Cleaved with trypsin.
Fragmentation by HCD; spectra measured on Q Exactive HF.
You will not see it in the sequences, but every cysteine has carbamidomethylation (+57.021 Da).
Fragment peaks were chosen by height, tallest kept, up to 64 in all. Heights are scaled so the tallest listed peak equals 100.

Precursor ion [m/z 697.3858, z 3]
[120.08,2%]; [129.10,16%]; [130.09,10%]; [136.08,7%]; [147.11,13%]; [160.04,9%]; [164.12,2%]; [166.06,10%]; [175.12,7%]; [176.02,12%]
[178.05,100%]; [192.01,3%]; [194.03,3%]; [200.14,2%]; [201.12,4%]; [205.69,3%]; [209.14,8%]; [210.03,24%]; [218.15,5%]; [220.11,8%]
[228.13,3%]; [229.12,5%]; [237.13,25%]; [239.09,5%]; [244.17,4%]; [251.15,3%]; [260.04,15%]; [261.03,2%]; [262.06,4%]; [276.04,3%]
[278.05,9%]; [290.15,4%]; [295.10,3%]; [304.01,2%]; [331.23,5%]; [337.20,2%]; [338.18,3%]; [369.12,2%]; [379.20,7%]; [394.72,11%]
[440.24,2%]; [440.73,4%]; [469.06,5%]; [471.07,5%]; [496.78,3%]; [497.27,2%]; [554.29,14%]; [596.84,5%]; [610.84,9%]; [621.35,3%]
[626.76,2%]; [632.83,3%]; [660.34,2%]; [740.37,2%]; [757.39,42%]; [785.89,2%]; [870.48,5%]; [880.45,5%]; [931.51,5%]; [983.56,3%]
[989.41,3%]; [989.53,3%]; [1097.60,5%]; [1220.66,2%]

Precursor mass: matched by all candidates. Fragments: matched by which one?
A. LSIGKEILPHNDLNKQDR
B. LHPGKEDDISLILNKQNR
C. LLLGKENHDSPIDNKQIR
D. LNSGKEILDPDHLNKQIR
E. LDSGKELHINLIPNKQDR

The answer is LDSGKELHINLIPNKQDR, option E. Series b and y, matched ions: 4 for A, 2 for B, 3 for C, 3 for D and 16 for E.

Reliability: secure, 99%
Peak identities: 757.39 y6, 554.29 b10(2+), 610.84 b11(2+), 175.12 y1, 379.20 y6(2+), 229.12 b2, 931.51 y16(2+), 1097.60 y9, 596.84 y10-H2O(2+), 870.48 y7, 880.45 b8, 201.12 a2, 440.73 b8(2+), 290.15 y2, 621.35 y16(3+), 983.56 y8, 740.37 y6-NH3, 660.34 y5, 497.27 b9(2+), 1220.66 b11